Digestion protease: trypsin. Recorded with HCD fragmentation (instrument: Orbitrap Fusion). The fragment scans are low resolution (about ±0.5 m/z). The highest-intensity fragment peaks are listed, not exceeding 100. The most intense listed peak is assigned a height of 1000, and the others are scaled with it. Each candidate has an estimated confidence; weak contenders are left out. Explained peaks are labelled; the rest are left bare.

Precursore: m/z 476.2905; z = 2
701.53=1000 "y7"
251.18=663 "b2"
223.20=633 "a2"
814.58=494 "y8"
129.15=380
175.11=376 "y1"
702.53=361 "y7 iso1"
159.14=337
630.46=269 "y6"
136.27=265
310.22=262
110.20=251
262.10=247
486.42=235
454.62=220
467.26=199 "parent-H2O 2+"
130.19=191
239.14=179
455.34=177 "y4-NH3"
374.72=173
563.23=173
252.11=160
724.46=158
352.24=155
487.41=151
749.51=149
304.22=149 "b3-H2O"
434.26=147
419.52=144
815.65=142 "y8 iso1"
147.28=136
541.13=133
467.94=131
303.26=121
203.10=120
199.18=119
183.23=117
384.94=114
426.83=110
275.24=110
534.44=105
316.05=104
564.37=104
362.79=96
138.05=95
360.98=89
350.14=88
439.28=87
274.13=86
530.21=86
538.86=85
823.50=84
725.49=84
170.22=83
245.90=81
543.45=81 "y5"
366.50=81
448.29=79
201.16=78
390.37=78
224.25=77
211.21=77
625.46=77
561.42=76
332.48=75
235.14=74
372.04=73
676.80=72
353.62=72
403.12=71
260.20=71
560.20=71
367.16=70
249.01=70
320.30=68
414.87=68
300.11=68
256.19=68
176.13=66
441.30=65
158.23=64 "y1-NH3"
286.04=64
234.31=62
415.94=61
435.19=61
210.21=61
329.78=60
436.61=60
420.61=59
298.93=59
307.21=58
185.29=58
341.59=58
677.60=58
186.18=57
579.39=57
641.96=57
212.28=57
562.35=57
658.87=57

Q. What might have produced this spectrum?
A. HLASALLAR
Est. probability: 99%

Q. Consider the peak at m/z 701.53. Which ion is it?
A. You are looking at y7 at m/z 701.53, which corresponds to the last 7 residues (ASALLAR), charge 1+.

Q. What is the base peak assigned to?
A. m/z 701.53 is y7: the last 7 residues (ASALLAR), charge 1+.